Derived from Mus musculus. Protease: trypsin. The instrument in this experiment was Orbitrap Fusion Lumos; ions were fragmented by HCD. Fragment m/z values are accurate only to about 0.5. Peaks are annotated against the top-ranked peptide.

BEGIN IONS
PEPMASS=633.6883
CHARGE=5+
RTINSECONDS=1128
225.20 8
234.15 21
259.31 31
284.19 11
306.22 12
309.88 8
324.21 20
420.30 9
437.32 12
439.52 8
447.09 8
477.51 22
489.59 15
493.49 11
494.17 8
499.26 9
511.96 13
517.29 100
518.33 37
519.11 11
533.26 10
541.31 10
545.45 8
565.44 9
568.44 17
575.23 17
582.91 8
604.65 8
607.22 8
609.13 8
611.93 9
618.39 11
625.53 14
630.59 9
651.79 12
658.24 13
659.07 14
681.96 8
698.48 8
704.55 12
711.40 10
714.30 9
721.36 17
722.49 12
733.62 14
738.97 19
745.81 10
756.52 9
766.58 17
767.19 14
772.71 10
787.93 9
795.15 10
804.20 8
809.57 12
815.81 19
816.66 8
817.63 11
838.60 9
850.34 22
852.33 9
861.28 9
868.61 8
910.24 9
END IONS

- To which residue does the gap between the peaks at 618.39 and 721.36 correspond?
  The difference is 102.97, which corresponds to cysteine (C), residue mass 103.01.

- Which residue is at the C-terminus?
  It is lysine (K).

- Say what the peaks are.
  - y2 +SK, 234.15
- y4 +GE, 420.30
- y5 +P, 517.29
- y5++, 259.31
- y6 +T, 618.39
- y6++, 309.88
- y7 +C, 721.36
- y8 +E, 850.34
- y15++, 766.58
- y16++ +G, 795.15
- y17++ +F, 868.61
- y20+++ +GHN, 681.96
- b3 +VSH, 324.21
- b4 +I, 437.32
- b7 +TFA, 756.52
- b9++ +HE, 511.96
- b15++, 817.63
- b15+++, 545.45
- y5-H2O, 499.26
- b3-H2O, 306.22
- y5 iso1, 518.33

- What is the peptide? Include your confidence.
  {"VSHITFAHEVGHNFGSPHDSGTECTPGESK": 0.99}

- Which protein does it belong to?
  Disintegrin and metalloproteinase domain-containing protein 10 (Adam10, O35598), residues 377 to 406.

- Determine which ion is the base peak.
  You are looking at y5 at m/z 517.29, which corresponds to the last 5 residues (PGESK), charge 1+.